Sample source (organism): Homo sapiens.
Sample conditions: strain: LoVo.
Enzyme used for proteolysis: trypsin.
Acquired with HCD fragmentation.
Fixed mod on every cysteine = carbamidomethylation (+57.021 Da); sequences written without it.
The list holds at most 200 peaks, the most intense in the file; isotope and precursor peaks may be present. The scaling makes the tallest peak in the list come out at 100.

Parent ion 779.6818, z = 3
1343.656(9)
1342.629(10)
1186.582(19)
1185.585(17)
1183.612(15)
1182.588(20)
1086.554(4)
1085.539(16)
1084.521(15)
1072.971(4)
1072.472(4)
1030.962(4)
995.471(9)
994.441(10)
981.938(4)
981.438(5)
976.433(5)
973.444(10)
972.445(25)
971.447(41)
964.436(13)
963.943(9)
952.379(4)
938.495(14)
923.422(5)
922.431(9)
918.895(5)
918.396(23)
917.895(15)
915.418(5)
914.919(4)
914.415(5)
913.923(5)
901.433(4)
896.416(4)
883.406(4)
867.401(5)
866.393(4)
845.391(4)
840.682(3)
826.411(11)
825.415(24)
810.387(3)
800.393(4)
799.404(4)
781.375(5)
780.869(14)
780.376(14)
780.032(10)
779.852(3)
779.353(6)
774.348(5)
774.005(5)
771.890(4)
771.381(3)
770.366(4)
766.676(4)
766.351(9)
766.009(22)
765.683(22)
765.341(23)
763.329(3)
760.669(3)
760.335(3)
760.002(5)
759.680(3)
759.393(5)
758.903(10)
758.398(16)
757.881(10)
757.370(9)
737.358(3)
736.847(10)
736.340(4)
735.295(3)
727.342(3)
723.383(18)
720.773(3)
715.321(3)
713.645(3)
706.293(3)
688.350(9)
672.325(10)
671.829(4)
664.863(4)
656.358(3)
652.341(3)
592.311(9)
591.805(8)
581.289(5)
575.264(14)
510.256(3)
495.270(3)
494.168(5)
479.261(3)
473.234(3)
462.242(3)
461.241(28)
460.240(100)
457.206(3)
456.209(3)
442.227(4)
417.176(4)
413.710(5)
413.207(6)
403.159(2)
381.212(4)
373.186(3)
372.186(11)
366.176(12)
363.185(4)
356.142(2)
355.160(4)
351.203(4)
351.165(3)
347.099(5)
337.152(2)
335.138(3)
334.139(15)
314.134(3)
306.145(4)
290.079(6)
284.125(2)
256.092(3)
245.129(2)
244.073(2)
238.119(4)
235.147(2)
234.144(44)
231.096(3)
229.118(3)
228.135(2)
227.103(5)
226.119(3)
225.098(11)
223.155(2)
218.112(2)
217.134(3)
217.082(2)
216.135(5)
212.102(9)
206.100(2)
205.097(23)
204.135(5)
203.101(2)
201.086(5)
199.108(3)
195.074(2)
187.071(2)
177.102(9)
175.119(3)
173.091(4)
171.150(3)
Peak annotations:
ion	m/z
y(2)	234.14
y(3)	363.19
y(4)	460.24
y(5)	575.26
y(6)	688.35
y(7)	825.42
y(7)++	413.21
y(8)	938.50
y(10)++	591.81
y(11)	1342.63
y(11)++	671.83
y(12)++	736.34
y(15)++	922.43
b(2)	205.10
b(3)	334.14
b(4)	494.17
y(2)-H2O	216.14
y(3)-H2O++	173.09
y(4)-H2O	442.23
y(12)-H2O++	727.34
y(15)-NH3++	913.92
a(2)	177.10
a(3)	306.15
p-NH3+++	774.01
int. PES	314.13
int. GEC	347.10
int. HID	366.18
int. LHID	479.26
int. PFLH	495.27
int. PFLHID	723.38
b(2) 13C	206.10
y(2) 13C	235.15
b(3) 13C	335.14
y(7)++ 13C	413.71
y(4) 13C	461.24
y(4) 13C2	462.24
y(10)++ 13C	592.31
y(7) 13C	826.41
Peptide call: FGECSNK[Carbamyl]ECPFLHIDPESK
Certainty: likely, 65%
Could also be: [Carbamyl]-FGECSNKECPFLHIDPESK (unlikely, 30%)
Localization is not certain.
Source protein: Cleavage and polyadenylation specificity factor subunit 4 (CPSF4, O95639)
Residues: 102-120
Measured neutral mass: 2336.024 Da